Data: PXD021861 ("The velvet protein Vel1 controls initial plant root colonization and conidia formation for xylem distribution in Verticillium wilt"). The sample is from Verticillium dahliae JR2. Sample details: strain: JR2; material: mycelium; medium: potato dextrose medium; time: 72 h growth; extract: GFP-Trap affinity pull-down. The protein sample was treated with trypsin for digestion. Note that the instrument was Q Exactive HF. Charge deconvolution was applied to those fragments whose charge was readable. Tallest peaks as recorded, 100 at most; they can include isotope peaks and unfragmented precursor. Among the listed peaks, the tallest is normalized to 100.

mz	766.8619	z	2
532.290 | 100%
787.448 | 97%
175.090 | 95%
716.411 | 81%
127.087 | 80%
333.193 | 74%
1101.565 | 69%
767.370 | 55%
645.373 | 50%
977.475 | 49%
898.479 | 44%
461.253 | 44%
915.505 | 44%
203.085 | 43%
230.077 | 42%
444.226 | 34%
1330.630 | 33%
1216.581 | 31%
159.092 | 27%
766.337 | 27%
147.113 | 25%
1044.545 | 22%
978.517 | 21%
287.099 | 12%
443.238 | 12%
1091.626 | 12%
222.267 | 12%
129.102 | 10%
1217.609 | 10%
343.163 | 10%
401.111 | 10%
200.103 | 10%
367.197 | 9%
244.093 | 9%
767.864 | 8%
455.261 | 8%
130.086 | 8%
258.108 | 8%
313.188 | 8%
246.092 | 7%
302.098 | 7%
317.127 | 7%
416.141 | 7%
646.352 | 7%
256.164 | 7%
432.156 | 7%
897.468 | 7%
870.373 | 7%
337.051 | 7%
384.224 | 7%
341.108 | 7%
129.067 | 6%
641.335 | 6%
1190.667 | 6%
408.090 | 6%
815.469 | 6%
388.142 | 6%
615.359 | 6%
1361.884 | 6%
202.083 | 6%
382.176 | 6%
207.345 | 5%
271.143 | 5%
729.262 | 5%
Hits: {"AMNDGEQAALAQWK": "99%"}
Calculated mass: 1531.7089 Da
Explained intensity: 70%
Backbone bonds with an ion: 12 of 13
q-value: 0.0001
Order not fixed by the main ion series: A1-M2
Peaks accounted for:
129.102,y1-H2O+
130.086,y1-NH3+
147.113,y1+
159.092,Imm-W
175.090,a2+
200.103,internal QA
202.083,internal ND-CO
203.085,b2+
230.077,internal ND
246.092,internal MN
256.164,internal AAL
258.108,internal EQ
271.143,internal QAA
287.099,internal NDG
302.098,internal DGE
313.188,internal LAQ
317.127,b3+
333.193,y2+
384.224,internal QAAL
416.141,internal NDGE
432.156,b4+
443.238,y3-H2O+
444.226,y3-NH3+
461.253,y3+
532.290,y4+
645.373,y5+
716.411,y6+
787.448,y7+
898.479,y8-NH3+
915.505,y8+
1044.545,y9+
1101.565,y10+
1330.630,y12+